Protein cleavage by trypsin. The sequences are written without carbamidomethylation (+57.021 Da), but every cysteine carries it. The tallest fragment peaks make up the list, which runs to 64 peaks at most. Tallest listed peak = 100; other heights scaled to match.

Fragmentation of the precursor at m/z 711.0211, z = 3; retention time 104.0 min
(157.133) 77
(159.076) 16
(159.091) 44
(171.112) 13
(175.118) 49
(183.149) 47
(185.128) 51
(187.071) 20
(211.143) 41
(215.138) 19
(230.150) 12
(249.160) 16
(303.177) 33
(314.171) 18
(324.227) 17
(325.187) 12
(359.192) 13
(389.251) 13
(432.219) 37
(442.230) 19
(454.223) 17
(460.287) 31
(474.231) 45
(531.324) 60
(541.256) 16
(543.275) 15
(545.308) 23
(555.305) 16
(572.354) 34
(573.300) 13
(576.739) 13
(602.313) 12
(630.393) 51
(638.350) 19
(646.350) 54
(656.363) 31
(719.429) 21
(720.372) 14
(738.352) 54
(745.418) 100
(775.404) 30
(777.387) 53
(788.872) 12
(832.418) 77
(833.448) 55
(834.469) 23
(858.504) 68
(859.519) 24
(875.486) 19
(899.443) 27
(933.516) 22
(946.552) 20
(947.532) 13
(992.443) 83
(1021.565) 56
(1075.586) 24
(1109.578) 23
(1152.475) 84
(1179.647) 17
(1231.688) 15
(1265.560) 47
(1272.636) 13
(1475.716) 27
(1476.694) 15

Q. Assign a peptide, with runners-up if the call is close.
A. AIEAGLTPILCCGETLEQR
P(correct): 0.99

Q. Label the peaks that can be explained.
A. a2 (157.133) | internal GE-CO (159.076) | internal GL (171.112) | y1 (175.118) | internal PI-CO (183.149) | b2 (185.128) | internal GE (187.071) | internal PI (211.143) | internal LT (215.138) | y2 (303.177) | b3 (314.171) | internal PIL (324.227) | y3 (432.219) | b5 (442.230) | y4 (545.308) | b6 (555.305) | y9++ (576.739) | b7-H2O (638.350) | y5 (646.350) | b7 (656.363) | y12++ (738.352) | y6 (775.404) | y13++ (788.872) | y7 (832.418) | y8 (992.443) | y9 (1152.475) | y10 (1265.560) | y12 (1475.716)